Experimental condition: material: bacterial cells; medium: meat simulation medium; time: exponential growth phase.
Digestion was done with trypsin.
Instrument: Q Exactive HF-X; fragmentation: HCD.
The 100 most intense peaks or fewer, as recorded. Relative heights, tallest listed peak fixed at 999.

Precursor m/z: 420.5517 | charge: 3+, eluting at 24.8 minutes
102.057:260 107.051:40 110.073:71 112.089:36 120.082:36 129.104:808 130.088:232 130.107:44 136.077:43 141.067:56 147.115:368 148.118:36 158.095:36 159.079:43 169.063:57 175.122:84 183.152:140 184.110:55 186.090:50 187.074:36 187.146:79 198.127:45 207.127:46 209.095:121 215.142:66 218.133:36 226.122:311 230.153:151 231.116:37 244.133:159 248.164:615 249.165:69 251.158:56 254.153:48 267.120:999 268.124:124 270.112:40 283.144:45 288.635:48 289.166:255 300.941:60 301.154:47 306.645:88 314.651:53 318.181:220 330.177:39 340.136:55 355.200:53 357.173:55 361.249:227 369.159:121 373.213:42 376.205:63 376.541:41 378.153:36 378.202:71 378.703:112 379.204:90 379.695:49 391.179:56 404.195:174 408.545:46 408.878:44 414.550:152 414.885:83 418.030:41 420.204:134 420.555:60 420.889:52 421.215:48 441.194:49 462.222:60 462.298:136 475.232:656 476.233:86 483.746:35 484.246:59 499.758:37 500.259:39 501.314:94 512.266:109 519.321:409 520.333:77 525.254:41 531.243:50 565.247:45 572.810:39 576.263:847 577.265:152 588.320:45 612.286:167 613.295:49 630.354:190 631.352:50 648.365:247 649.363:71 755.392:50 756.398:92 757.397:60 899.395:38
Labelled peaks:
* 175.122 = y1
* 289.166 = y3
* 391.179 = b3
* 462.222 = b4
* 576.263 = b5
* 288.635 = b5 2+
* 158.095 = y1-NH3
* 512.266 = b5-CH4SO
* 414.550 = precursor-H2O 3+
* 420.555 = precursor 3+
* 112.089 = R-NH3 immonium
* 414.885 = precursor-H2O 3+ M+1
* 420.889 = precursor 3+ M+1
* 577.265 = b5 M+1
Proposed sequence: RM(ox)SANPIANGGR (confidence 85%)
Mods: oxidation on M2 | Molecular formula: C49H86N20O17S | Bonds covered: 5 of 11 | Observed mass: 1258.633 Da | Order not shown by the fragments: R1-S3, P6-N9